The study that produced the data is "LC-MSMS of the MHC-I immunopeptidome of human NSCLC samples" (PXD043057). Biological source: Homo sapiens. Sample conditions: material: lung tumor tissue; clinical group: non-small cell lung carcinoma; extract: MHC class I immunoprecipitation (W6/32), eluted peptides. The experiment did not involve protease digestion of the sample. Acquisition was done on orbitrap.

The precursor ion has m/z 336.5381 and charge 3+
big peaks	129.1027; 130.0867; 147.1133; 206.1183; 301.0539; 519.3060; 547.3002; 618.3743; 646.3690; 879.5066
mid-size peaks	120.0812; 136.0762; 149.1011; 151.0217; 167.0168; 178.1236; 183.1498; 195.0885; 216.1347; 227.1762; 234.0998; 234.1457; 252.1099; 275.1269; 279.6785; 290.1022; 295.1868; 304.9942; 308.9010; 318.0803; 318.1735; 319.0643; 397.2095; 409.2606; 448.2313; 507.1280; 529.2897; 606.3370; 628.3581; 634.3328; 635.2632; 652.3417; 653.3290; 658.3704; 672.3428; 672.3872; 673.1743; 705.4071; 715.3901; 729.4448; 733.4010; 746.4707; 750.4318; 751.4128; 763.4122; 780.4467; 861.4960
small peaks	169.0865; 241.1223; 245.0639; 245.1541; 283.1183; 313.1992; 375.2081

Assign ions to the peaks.
y1 +K = 147.11 | y2 +S = 234.15 | y8 = 879.51 | b8 = 861.50 | y1-H2O = 129.10 | y1-NH3 = 130.09 | y2-H2O = 216.13 | y6-H2O = 705.41 | y7-NH3 = 763.41 | b6-NH3 = 658.37 | VGR internal = 313.20 | GRFS internal = 448.23 | Imm-F = 120.08

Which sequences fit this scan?
KVGRFSVSK (prob. 0.99)

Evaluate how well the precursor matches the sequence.
The theoretical value, m/z 336.5381, yields a relative error of +0.1 ppm.